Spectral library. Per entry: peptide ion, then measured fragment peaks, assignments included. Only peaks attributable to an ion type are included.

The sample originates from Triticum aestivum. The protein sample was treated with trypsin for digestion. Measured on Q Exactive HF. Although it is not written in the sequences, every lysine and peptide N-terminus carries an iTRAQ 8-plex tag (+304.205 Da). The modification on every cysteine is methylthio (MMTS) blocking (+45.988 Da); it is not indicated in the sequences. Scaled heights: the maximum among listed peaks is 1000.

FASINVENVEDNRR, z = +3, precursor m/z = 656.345
102.055 : 234 = imm. E,
112.087 : 252 = imm. R-NH3,
157.107 : 106 = y1-H2O,
158.092 : 165 = y1-NH3,
175.118 : 1000 = y1,
223.135 : 625 = y3^2,
280.648 : 144 = y4^2,
305.210 : 494 = whole tag,
345.166 : 106 = y5^2,
428.236 : 211 = y3-NH3,
445.261 : 188 = y3,
451.723 : 107 = y7^2,
452.278 : 424 = b1,
523.313 : 320 = b2,
582.351 : 117 = a3,
592.337 : 276 = b3-H2O,
610.344 : 346 = b3,
672.307 : 150 = y5-NH3,
722.856 : 129 = y12^2,
723.427 : 160 = b4,
758.373 : 264 = y13^2,
837.472 : 388 = b5,
1014.461 : 172 = y8-NH3
Estimated probability: 99%

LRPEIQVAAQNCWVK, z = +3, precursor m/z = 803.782
101.071 : 200 = imm. Q,
159.091 : 267 = imm. W,
171.112 : 55 = VA internal,
200.102 : 65 = AQ internal,
243.107 : 74 = QN internal,
305.211 : 62 = whole tag,
314.146 : 37 = AQN internal,
336.083 : 39 = CW internal,
360.222 : 40 = y3-NH3^2,
400.749 : 122 = b4^2,
418.293 : 95 = b1,
450.125 : 54 = NCW internal,
451.315 : 682 = y1,
457.292 : 58 = b5^2,
521.319 : 1000 = b6^2,
532.373 : 46 = y2-H2O,
550.383 : 432 = y2,
557.364 : 123 = b2-NH3,
570.854 : 650 = b7^2,
574.394 : 71 = b2,
606.372 : 557 = b8^2,
641.890 : 352 = b9^2,
705.920 : 235 = b10^2,
718.448 : 36 = y3-H2O,
736.462 : 228 = y3,
754.427 : 46 = b11-NH3^2,
762.938 : 191 = b11^2,
783.462 : 81 = b4-NH3,
798.107 : 60 = parent-NH3^3,
800.490 : 129 = b4,
837.438 : 97 = b12^2,
885.463 : 142 = y4,
913.572 : 119 = b5,
999.506 : 142 = y5,
1013.637 : 90 = a6,
1041.630 : 318 = b6,
1112.703 : 193 = a7,
1140.694 : 153 = b7,
1183.736 : 125 = a8,
1198.594 : 82 = y7,
1211.740 : 159 = b8,
1254.778 : 171 = a9,
1282.778 : 200 = b9,
1382.829 : 79 = a10,
1410.827 : 77 = b10
Estimated probability: 99%

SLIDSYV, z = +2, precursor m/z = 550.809
136.075 : 1000 = imm. Y,
185.055 : 23 = DS-H2O internal,
201.123 : 14 = ID-CO internal,
203.066 : 19 = DS internal,
223.107 : 107 = SY-CO internal,
229.118 : 40 = ID internal,
251.102 : 19 = SY internal,
281.149 : 67 = y2,
305.209 : 61 = whole tag,
392.240 : 191 = b1,
477.328 : 89 = a2,
487.314 : 119 = b2-H2O,
505.324 : 376 = b2,
590.413 : 62 = a3,
618.407 : 133 = b3,
715.415 : 16 = b4-H2O,
733.435 : 273 = b4,
792.470 : 34 = a5,
802.456 : 219 = b5-H2O,
820.466 : 158 = b5,
955.533 : 19 = a6,
965.520 : 16 = b6-H2O,
983.531 : 18 = b6
Estimated probability: 98%